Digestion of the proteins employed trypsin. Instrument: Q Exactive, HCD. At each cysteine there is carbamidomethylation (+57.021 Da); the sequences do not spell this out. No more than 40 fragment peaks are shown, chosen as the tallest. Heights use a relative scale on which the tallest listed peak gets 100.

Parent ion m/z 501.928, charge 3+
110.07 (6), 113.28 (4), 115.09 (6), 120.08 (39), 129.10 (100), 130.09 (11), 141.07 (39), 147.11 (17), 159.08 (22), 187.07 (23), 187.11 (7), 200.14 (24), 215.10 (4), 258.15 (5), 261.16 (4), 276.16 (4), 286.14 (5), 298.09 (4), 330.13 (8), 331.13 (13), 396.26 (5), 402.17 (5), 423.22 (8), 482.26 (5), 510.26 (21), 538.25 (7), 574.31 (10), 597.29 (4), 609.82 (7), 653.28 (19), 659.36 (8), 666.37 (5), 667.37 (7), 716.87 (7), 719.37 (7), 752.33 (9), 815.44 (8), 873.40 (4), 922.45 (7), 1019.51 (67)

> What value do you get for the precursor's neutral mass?
1502.762 Da, obtained as 3 × (m/z − 1.00728).

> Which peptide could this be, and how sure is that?
AN[Deamidated]VAKPGLVDDFEK, almost certain, 99%

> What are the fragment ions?
120.08 imm F; 129.10 y1-H2O; 130.09 y1-NH3; 147.11 y1; 159.08 a2; 187.07 b2; 187.11 internal-N[Deamidated]V-CO; 200.14 internal-AK; 215.10 internal-N[Deamidated]V; 258.15 a3; 276.16 y2; 286.14 b3; 330.13 internal-VDD; 396.26 internal-VAKP; 423.22 y3; 482.26 internal-PGLVD; 510.26 y9^2; 538.25 y4; 574.31 y10^2; 597.29 internal-PGLVDD; 609.82 y11^2; 653.28 y5; 659.36 y12^2; 716.87 y13^2; 922.45 y8; 1019.51 y9